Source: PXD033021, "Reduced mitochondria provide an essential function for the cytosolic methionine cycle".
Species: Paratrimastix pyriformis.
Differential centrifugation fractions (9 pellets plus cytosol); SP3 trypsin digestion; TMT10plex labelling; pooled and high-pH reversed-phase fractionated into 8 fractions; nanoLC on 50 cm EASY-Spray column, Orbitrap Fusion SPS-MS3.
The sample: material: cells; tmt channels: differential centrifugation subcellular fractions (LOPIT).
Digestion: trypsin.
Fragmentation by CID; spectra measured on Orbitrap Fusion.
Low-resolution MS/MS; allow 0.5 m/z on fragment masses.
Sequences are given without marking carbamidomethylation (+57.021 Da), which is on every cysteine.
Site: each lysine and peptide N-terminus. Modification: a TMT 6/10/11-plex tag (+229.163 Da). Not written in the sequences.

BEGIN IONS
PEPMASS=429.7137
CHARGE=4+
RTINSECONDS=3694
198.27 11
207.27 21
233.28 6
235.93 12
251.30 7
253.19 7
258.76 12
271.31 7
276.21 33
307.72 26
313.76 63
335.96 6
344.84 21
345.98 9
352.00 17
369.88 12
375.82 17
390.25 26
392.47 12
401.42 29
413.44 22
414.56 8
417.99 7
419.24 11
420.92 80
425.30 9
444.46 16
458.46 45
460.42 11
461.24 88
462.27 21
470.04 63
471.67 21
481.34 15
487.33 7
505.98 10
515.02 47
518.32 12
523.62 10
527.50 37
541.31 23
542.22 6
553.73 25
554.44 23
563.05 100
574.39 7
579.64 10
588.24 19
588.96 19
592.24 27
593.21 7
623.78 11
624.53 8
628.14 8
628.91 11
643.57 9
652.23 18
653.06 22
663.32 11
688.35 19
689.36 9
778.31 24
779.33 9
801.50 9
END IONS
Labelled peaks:
y2	276.21
y3++	207.27
y5	541.31
y5++	271.31
y6	688.35
y6++	344.84
y7	801.50
y7++	401.42
y8++	470.04
y8+++	313.76
y9++	527.50
y10++	563.05
b1	390.25
b2	461.24
b3	592.24
b4	663.32
b5	778.31
b6++	458.46
b7++	515.02
b8++	588.24
b9++	623.78
b10++	652.23
b3-H2O	574.39
prec-H2O++++	425.30
b2 isotope	462.27
y5 isotope	542.22
b3 isotope	593.21
y6 isotope	689.36
b5 isotope	779.33
Potential peptides:
1. CAMADHLFAGHTR | 99%
PTMs: only the fixed ones; Formula: C70[13C]4H115N22[15N]O20S2; Monoisotopic mass: 1714.8235 Da; Protein's organism: Paratrimastix pyriformis; Precursor neutral mass: 1714.826 Da